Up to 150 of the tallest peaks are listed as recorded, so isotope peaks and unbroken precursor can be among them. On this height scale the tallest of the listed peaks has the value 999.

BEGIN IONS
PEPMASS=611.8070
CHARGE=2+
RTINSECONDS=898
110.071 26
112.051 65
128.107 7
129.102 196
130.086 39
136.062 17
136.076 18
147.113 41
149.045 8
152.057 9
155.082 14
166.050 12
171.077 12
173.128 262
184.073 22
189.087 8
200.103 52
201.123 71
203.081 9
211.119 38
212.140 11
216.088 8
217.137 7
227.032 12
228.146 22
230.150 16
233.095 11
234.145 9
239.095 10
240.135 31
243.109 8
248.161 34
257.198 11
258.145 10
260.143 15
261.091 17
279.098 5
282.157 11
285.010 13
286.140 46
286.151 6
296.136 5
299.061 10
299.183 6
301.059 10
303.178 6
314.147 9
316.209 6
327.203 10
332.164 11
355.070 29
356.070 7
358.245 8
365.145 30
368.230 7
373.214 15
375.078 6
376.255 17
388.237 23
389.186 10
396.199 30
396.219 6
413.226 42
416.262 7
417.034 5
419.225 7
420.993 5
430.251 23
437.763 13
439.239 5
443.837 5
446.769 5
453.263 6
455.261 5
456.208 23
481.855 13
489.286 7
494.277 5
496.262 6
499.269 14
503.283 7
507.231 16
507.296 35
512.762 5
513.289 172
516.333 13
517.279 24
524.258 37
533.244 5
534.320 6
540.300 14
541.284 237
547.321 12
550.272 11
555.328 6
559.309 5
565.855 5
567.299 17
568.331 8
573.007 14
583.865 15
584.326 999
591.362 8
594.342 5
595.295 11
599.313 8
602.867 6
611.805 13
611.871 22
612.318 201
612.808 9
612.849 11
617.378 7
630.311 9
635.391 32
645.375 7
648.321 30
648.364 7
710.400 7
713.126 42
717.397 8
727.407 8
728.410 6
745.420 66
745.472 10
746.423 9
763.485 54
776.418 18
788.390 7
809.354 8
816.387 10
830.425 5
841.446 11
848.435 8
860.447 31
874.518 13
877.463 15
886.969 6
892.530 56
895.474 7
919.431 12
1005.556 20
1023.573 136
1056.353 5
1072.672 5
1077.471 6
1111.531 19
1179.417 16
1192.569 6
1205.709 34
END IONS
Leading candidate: AQYDPTKNASK
Estimated confidence: 0.90
Alternative assignments: nothing close
Chemical formula: C52H83N15O19; Monoisotopic mass: 1221.5990 Da; Error: +0.4 ppm; Intensity explained: 12%; Bond coverage: 8 of 10; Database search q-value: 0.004; From protein: Tyrosine-protein kinase ITK/TSK (ITK, Q08881); Location: 144-154; Measured neutral mass: 1221.599 Da; Residues whose order the peaks leave open: A1-Q2, N8-A9
Annotated peaks:
129.102 y1-H2O
745.420 y7
200.103 b2
147.113 y1
130.086 y1-NH3
860.447 y8
136.076 Imm-Y
373.214 y7²⁺
611.805 parent²⁺
547.321 y5
234.145 y2
746.423 y7 M+1
727.407 y7-H2O
419.225 y4
648.364 y6
728.410 y7-H2O M+1
Looks chimeric with: SIMEKKMKTK, 2+, precursor 612.35. Ions: b2 201.123, y2 248.161, b3 332.164, y3 376.255, y4 507.296, y5 635.391, b6 717.397, y6 763.485, b7 848.435, y7 892.530, y8 1023.573

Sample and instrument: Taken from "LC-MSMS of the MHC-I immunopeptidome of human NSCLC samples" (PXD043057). Source species: Homo sapiens. Recorded for this sample: material: lung tumor tissue; clinical group: non-small cell lung carcinoma; extract: MHC class I immunoprecipitation (W6/32), eluted peptides. Data were acquired on peptides that had not been treated with a protease. The mass spectrometer used for acquisition was orbitrap.